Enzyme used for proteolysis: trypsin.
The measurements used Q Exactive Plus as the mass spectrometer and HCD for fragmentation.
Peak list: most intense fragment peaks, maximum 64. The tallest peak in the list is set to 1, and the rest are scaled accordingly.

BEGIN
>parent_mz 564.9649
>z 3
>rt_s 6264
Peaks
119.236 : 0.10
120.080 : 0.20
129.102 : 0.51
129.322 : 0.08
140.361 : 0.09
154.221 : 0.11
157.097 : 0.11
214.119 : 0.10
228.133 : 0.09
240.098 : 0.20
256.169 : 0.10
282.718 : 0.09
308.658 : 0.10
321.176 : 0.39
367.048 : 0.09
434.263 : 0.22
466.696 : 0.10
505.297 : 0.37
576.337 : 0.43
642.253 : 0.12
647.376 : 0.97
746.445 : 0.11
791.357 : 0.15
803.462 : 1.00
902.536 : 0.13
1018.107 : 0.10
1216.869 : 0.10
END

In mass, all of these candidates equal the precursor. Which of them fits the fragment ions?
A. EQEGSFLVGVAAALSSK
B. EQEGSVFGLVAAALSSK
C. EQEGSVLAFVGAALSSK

A; EQEGSFLVGVAAALSSK. The b and y ion matches total 9 for A, 6 for B and 4 for C.

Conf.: 99%
Assignments: 803.462 -> y9 | 647.376 -> y7 | 129.102 -> y1-H2O | 576.337 -> y6 | 321.176 -> y3 | 505.297 -> y5 | 434.263 -> y4 | 240.098 -> b2-H2O | 120.080 -> immonium F | 791.357 -> b7 | 902.536 -> y10 | 746.445 -> y8 | 157.097 -> internal VG | 256.169 -> internal VGV | 214.119 -> internal AAA | 228.133 -> internal GVA